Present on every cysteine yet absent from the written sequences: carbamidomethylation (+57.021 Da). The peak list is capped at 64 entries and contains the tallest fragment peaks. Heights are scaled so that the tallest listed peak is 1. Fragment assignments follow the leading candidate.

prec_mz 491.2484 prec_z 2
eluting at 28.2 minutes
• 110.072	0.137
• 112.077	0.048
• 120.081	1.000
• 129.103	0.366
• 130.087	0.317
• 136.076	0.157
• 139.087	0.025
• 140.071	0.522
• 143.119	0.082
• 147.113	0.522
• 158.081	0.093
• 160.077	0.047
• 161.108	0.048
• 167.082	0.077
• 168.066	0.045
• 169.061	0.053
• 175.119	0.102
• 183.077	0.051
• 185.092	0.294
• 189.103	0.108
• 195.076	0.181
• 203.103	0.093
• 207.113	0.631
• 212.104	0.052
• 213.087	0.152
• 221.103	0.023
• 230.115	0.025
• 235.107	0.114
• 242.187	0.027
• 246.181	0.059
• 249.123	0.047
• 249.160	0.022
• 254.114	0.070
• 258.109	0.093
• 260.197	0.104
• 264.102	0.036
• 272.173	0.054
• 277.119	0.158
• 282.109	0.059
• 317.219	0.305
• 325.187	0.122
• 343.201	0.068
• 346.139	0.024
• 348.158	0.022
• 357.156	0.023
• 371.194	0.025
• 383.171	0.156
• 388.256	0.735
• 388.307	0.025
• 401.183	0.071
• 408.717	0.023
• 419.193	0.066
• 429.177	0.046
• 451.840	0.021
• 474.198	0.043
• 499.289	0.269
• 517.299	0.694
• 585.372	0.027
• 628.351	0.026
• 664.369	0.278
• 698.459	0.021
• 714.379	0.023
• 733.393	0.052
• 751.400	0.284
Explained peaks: y1 147.113; y2 260.197; y3 317.219; y4 388.256; y5 517.299; y6 664.369; y7 751.400; y1-H2O 129.103; y1-NH3 130.087; y2-H2O 242.187; y5-H2O 499.289; y7-H2O 733.393; b2-H2O 213.087; a2 203.103; SF-CO internal 207.113; SF internal 235.107; FE-CO internal 249.123; EAG internal 258.109; FE internal 277.119; FEA internal 348.158; EAGI internal 371.194; immonium F 120.081
Best candidate: ETSFEAGIK
Posterior probability: 0.99
Alternatives: none found
Modifications: none
Monoisotopic mass: 980.4815 Da
Precursor error: +0.8 ppm
Intensity explained: 66%
Cleavages seen: 7 of 8
Taxon: Homo sapiens
Observed mass: 980.482 Da
Order not fixed by the main ion series: E1-T2

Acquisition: This sample is of Homo sapiens origin. These are HCD spectra.